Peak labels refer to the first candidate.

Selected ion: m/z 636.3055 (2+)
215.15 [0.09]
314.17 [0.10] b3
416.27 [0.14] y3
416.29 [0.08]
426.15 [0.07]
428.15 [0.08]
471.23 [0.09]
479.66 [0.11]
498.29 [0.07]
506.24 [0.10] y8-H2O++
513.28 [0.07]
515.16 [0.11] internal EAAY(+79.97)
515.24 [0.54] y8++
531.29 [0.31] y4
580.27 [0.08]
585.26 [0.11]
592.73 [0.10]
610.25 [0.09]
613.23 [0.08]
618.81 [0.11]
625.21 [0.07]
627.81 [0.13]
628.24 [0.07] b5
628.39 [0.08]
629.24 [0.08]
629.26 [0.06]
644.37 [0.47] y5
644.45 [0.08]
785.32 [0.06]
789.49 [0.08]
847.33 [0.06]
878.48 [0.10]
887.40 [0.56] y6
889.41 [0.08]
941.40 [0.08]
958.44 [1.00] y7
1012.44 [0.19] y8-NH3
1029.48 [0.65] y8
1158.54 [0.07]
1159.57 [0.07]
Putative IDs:
- LEAAY(+79.97)LDLQR - very high
PTMs: phosphorylation on Y5
Intensity explained: 64%
Bonds covered: 6 of 9
Protein: Tubulin-specific chaperone A (TBCA, O75347)
Protein positions: 71-80
Taxon: Homo sapiens
Order not shown by the fragments: L1-E2, L8-R10

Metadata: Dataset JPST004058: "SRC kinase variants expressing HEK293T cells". Material from Homo sapiens was analysed. Sample conditions: strain: HEK293T; material: cell lysate; extract: TiO2 phosphopeptide enrichment. The protease used was trypsin.